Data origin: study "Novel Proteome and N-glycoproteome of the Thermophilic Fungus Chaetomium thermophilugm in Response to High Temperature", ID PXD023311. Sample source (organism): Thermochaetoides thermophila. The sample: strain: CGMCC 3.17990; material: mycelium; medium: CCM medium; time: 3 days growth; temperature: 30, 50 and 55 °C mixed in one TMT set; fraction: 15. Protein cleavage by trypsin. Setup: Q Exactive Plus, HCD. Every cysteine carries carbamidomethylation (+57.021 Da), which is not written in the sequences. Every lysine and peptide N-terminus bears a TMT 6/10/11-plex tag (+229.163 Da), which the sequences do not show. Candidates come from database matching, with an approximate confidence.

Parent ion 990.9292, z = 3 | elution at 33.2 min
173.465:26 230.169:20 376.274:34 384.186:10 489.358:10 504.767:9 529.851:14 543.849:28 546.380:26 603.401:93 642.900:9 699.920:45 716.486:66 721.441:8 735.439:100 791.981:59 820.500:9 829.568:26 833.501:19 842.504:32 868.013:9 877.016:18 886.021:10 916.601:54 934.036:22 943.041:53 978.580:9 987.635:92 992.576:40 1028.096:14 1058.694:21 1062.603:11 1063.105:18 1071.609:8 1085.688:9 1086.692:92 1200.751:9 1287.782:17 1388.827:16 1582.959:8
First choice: LKETGVPTNALTSNVASLLGGIK 0.99
Modified residues: only the fixed ones; Elemental formula: C124[13C]12H235N30[15N]3O39; Monoisotopic mass: 2969.7734 Da; Matched intensity: 82%; Cleavages seen: 16 of 22; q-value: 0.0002; Neutral mass: 2969.766 Da
Peak annotations:
intact tag	230.17
y1	376.27
int(PTNA)	384.19
y2	489.36
b6++	543.85
y3	546.38
y4	603.40
b8++	642.90
b9++	699.92
y5	716.49
b10++	735.44
b11++	791.98
b12-H2O++	833.50
b12++	842.50
b13-H2O++	877.02
b13++	886.02
y7	916.60
b14-H2O++	934.04
b14++	943.04
b15++	992.58
b16++	1028.10
a6	1058.69
b17-H2O++	1062.60
b17-NH3++	1063.11
b17++	1071.61
b6	1086.69
y10	1200.75
y11	1287.78
y12	1388.83
b11	1582.96